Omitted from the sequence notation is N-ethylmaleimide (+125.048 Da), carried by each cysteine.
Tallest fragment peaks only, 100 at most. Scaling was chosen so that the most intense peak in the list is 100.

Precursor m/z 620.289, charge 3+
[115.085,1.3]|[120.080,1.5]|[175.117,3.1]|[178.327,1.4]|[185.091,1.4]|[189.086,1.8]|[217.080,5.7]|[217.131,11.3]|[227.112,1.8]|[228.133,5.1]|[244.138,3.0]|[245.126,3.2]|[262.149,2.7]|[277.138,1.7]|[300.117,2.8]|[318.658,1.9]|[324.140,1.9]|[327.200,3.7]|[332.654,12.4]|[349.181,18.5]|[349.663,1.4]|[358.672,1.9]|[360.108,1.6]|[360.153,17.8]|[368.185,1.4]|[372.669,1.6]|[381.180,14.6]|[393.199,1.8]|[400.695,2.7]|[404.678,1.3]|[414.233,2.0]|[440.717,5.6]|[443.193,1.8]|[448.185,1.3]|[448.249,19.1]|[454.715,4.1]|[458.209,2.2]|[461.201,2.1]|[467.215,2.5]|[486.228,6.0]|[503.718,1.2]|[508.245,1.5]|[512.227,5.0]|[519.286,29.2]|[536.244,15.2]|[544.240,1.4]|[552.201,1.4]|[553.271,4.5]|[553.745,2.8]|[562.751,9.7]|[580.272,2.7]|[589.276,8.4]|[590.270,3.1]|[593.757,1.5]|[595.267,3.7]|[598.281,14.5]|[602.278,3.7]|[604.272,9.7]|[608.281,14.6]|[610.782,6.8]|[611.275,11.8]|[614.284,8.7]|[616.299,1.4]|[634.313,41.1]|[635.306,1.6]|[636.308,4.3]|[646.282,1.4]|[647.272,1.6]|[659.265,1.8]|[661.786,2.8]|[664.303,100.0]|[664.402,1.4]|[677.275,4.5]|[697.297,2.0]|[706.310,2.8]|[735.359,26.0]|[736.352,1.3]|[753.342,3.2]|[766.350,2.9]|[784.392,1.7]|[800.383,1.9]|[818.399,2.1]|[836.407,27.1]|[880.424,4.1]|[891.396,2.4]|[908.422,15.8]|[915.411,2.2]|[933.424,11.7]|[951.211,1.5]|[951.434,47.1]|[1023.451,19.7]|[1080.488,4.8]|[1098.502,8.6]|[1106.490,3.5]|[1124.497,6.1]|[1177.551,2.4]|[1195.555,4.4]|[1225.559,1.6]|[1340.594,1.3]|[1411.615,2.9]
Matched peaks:
| m/z | ion |
|---|---|
| 175.117 | y_1 |
| 262.149 | y_2 |
| 349.181 | y_3 |
| 448.249 | y_4 |
| 519.286 | y_5 |
| 634.313 | y_6 |
| 735.359 | y_7 |
| 368.185 | y_7++ |
| 836.407 | y_8 |
| 951.434 | y_9 |
| 1098.502 | y_10 |
| 1195.555 | y_11 |
| 598.281 | y_11++ |
| 244.138 | b_2 |
| 536.244 | b_4 |
| 664.303 | b_5 |
| 332.654 | b_5++ |
| 381.180 | b_6++ |
| 908.422 | b_7 |
| 454.715 | b_7++ |
| 1023.451 | b_8 |
| 512.227 | b_8++ |
| 1124.497 | b_9 |
| 562.751 | b_9++ |
| 1411.615 | b_12 |
| 706.310 | b_12++ |
| 245.126 | y_2-NH3 |
| 616.299 | y_6-H2O |
| 818.399 | y_8-H2O |
| 933.424 | y_9-H2O |
| 467.215 | y_9-H2O++ |
| 1080.488 | y_10-H2O |
| 1177.551 | y_11-H2O |
| 589.276 | y_11-H2O++ |
| 227.112 | b_2-NH3 |
| 647.272 | b_5-NH3 |
| 324.140 | b_5-NH3++ |
| 372.669 | b_6-NH3++ |
| 891.396 | b_7-NH3 |
| 503.718 | b_8-NH3++ |
| 1106.490 | b_9-H2O |
| 553.745 | b_9-H2O++ |
| 604.272 | b_10-H2O++ |
| 661.786 | b_11-H2O++ |
| 697.297 | b_12-H2O++ |
| 636.308 | a_5 |
| 880.424 | a_7 |
| 614.284 | p-H2O+++ |
| 189.086 | internal DT-CO |
| 217.080 | internal DT |
| 360.153 | internal PFD |
| 461.201 | internal PFDT |
| 677.275 | internal PFDTTD |
| 120.080 | F immonium |
Candidate: SRYEQPFDTTDAVSSR
Match confidence: near certain, 99%
Monoisotopic mass: 1857.8493 Da
Share of listed intensity explained: 80%
Bond coverage: 13 of 15
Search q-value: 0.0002

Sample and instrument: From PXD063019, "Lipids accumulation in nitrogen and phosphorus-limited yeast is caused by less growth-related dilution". The study covers Yarrowia lipolytica and Rhodotorula toruloides. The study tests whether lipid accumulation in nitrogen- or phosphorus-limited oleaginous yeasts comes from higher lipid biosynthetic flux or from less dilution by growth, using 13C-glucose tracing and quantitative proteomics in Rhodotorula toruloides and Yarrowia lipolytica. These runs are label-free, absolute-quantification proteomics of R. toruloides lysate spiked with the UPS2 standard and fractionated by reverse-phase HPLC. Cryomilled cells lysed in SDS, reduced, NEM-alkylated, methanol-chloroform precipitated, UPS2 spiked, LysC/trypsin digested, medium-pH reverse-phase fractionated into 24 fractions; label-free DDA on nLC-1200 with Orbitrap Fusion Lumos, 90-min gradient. Sample conditions: strain: IFO0880; material: cells; method: label-free data-dependent acquisition, Orbitrap Fusion Lumos. Protease for the digest: trypsin. Fragmentation method: HCD.